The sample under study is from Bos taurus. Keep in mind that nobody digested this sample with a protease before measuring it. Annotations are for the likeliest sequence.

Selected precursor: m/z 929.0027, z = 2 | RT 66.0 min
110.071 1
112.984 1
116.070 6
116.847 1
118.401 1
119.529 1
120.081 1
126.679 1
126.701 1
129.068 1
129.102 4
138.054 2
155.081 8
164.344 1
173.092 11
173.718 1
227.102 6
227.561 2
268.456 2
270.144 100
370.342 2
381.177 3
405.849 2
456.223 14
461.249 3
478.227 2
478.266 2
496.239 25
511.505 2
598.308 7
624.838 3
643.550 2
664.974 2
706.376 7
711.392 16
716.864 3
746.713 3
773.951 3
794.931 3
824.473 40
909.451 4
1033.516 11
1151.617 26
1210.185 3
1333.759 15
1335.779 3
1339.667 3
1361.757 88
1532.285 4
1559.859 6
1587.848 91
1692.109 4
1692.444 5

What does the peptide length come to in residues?
It contains 17 residues.

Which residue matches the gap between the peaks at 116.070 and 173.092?
Gap of 57.022 observed, consistent with residue mass 57.021 for glycine (G).

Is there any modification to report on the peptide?
Yes; cyclisation to pyroglutamate on the N-terminus.

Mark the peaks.
116.070 y1 +P, 173.092 y2 +G, 270.144 y3 +P, 496.239 y5 +PE, 706.376 y7 +PL, 1033.516 y10 +PTE, 461.249 b4, 598.308 b5 +H, 711.392 b6 +I, 824.473 b7 +L, 1151.617 b10 +PTE, 624.838 b11^2+ +P, 1361.757 b12 +L, 1587.848 b14 +PE, 155.081 y2-18, 381.177 y4-18, 478.227 y5-18, 1333.759 a12, 1559.859 a14, 227.102 int. EP, 110.071 imm H

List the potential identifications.
(-17.03)-QVIHHILPTEPLPEPGP [very strong]